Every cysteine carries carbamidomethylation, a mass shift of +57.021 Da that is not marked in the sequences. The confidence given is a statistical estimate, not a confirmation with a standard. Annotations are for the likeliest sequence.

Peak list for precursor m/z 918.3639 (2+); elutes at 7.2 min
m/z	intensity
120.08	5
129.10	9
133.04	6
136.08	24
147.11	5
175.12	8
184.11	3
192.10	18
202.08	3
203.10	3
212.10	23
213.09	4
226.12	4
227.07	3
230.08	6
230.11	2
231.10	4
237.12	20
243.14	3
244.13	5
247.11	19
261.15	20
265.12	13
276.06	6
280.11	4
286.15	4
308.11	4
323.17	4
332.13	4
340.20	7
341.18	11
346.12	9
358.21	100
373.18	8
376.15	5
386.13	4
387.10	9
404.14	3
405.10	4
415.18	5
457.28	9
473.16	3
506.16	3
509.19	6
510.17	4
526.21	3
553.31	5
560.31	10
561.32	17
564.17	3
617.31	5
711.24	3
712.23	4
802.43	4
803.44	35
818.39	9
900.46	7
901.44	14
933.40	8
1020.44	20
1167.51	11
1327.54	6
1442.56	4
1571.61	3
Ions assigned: 120.08 imm. F, 129.10 y(1)-H2O, 133.04 imm. C(cam), 136.08 imm. Y, 147.11 y(1), 184.11 int(PN-CO), 203.10 int(TE-CO), 212.10 int(PN), 213.09 int(TE-H2O), 231.10 int(TE), 237.12 a(2), 243.14 y(2)-H2O, 244.13 y(2)-NH3, 247.11 b(2)-H2O, 261.15 y(2), 265.12 b(2), 276.06 int(DC), 280.11 int(CF-CO), 308.11 int(CF), 340.20 y(3)-H2O, 341.18 y(3)-NH3, 346.12 int(TED), 358.21 y(3), 376.15 b(3)-H2O, 387.10 int(EDC-H2O), 404.14 int(SDSN), 405.10 int(EDC), 457.28 y(4), 509.19 b(4), 617.31 y(5), 818.39 y(7), 933.40 y(8), 1020.44 y(9), 1167.51 y(10), 1327.54 y(11), 1442.56 y(12), 1571.61 y(13)
Best candidate: YTEDCFSDSNCVPNK
Posterior probability: 0.99
Chemical formula: C75H110N20O30S2
Theoretical neutral mass: 1834.7138 Da
Error: -0.3 ppm
Share of listed intensity explained: 69%
Backbone bonds with an ion: 12 of 14
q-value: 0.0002

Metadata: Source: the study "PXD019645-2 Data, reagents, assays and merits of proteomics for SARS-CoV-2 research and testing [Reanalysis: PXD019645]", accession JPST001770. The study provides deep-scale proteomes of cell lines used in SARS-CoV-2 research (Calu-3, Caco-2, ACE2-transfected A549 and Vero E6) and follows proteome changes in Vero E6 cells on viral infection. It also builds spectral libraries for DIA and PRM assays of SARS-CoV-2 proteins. Enzymatic digestion was performed using trypsin. The peptides were measured on Orbitrap Fusion Lumos.